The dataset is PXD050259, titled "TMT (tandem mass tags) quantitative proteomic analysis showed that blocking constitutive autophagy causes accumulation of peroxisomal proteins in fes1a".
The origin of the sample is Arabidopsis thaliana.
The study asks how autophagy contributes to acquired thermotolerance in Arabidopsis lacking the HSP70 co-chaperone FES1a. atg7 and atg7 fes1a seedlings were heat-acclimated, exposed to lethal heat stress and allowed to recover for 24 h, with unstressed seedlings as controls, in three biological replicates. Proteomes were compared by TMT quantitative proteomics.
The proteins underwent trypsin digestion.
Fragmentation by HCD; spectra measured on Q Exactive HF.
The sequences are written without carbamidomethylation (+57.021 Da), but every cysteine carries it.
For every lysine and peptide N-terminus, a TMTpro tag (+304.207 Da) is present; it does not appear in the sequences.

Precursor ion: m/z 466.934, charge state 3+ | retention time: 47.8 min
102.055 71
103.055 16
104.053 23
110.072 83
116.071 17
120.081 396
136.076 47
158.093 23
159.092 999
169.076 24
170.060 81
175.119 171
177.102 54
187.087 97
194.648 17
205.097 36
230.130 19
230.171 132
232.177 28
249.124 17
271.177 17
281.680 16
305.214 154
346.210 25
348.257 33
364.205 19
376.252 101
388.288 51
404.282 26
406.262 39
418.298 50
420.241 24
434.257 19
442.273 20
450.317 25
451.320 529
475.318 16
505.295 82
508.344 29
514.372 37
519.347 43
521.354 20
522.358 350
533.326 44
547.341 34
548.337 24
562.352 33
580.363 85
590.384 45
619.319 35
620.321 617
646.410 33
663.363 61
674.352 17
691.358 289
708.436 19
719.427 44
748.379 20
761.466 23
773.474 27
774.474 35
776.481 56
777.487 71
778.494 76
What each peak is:
y_1 451.320
y_2 522.358
y_3 708.436
b_1 376.252
b_2 505.295
b_3 620.321
b_4 691.358
y_3-NH3^2+ 346.210
y_4-H2O 761.466
a_1 348.257
a_4 663.363
immonium E 102.055
immonium W 159.092
cleaved tag 305.214
Plausible peptides:
1. AEDAWAK 0.98
Modified residues: only the fixed ones; Elemental formula: C51[13C]14H101N11[15N]4O18; Monoisotopic mass: 1397.7800 Da; Cleavages seen: 6 of 6; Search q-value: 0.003; Stretches of unproven order: none